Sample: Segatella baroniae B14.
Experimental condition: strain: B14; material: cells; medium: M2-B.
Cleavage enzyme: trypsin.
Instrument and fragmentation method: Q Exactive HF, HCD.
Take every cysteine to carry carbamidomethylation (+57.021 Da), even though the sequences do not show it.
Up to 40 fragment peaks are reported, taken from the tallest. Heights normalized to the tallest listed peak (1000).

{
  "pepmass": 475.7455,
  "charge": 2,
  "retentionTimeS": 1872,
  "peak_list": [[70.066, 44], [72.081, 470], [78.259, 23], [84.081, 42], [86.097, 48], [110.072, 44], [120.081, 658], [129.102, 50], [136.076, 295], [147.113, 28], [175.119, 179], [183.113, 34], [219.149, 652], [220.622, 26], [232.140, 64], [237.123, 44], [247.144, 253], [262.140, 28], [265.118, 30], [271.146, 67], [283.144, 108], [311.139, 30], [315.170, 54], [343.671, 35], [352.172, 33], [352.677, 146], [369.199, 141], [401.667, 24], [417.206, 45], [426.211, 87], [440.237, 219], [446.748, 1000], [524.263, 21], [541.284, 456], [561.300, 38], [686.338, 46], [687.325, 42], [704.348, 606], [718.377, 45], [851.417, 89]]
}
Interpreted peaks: 175.119 y1; 232.140 y2; 369.199 y3; 440.237 y4; 220.622 y4^2; 541.284 y5; 271.146 y5^2; 704.348 y6; 352.677 y6^2; 851.417 y7; 426.211 y7^2; 247.144 b2; 352.172 y3-17; 524.263 y5-17; 262.140 y5-18^2; 686.338 y6-18; 687.325 y6-17; 343.671 y6-18^2; 417.206 y7-18^2; 219.149 a2; 237.123 YT-28 internal; 265.118 YT internal; 283.144 FY-28 internal; 311.139 FY internal; 72.081 Imm-V; 110.072 Imm-H; 120.081 Imm-F; 136.076 Imm-Y
Candidate sequences:
* VFYTAHGR - 99%
Molecular formula: C44H63N13O11
Calculated mass: 949.4770 Da
Error: -0.6 ppm
Cleavages seen: 7 of 7
Protein: Carboxy-processing protease (PBR_0012, D8DXI2)
Position in protein: 369-376
Protein's organism: Segatella baroniae
Order not shown by the fragments: none